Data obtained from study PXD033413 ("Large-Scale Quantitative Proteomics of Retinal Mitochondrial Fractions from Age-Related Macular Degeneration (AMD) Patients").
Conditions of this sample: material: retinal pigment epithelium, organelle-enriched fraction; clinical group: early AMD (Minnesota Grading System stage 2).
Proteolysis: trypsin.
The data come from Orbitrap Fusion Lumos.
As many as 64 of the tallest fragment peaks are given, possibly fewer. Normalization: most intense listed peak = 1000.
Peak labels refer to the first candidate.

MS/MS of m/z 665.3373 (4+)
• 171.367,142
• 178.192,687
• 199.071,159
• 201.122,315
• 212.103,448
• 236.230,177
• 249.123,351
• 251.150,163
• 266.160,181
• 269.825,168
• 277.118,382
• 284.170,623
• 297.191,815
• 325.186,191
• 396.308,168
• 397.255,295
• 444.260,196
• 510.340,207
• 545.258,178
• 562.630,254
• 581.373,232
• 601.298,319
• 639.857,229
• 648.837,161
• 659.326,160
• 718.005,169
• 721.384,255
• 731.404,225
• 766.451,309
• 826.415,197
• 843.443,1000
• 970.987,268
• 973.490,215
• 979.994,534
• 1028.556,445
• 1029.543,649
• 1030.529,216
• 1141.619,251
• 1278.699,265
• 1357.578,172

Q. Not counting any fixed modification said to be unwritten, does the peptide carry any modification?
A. No reportable modification.

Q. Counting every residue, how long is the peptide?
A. The peptide has 24 residues.

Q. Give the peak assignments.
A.
- y(2) +HK, 284.17
- y(3) +L, 397.26
- y(4) +L, 510.34
- y(5) +A, 581.37
- y(7) +GQ, 766.45
- y(9) +FD, 1028.56
- y(10) +L, 1141.62
- y(11) +H, 1278.70
- y(11)++, 639.86
- y(12)++ +Y, 721.38
- y(14)++ +PF, 843.44
- y(14)+++, 562.63
- y(17)++ +GSE, 979.99
- y(18)++ +V, 1029.54
- b(3) +GPG, 212.10
- b(4) +L, 325.19
- b(6) +FE, 601.30
- y(2)-H2O, 266.16
- y(17)-H2O++, 970.99
- b(9)-H2O, 826.42
- a(4), 297.19
- int(FE-CO), 249.12
- int(HL), 251.15
- int(FE), 277.12

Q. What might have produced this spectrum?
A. GPGLFEVGSEPFYHLFDGQALLHK
Conf.: 0.99

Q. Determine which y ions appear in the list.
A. y2, y3, y4, y5, y7, y9, y10, y11, y12, y14, y17 and y18.

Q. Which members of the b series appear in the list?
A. b3, b4 and b6.